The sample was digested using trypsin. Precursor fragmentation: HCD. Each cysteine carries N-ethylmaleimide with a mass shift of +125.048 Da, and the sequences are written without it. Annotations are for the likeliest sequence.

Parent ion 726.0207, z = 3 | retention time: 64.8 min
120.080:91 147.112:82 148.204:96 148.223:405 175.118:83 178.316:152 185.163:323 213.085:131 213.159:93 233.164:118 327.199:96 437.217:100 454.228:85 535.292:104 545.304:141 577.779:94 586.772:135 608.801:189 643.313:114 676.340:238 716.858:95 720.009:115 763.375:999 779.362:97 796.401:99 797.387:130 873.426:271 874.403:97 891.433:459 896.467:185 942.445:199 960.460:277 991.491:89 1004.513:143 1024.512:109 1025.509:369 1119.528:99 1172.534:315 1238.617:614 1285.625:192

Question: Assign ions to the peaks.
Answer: 175.12 (y1), 545.30 (y4), 676.34 (y5), 763.38 (y6), 891.43 (y7), 1004.51 (y8), 1119.53 (y9), 608.80 (y10++), 873.43 (b8), 437.22 (b8++), 960.46 (b9), 1172.53 (b11), 586.77 (b11++), 1285.63 (b12), 643.31 (b12++), 874.40 (y7-NH3), 942.45 (b9-H2O), 233.16 (a2), 720.01 (prec-H2O+++), 213.09 (internal PD), 454.23 (internal PDLQ), 120.08 (immonium F)

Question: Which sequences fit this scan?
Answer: IFTM[Oxidation]HGGLSPDLQSMEQIR
ID confidence: 0.99
Runners-up: none in contention

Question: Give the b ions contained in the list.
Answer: b8, b9, b11 and b12.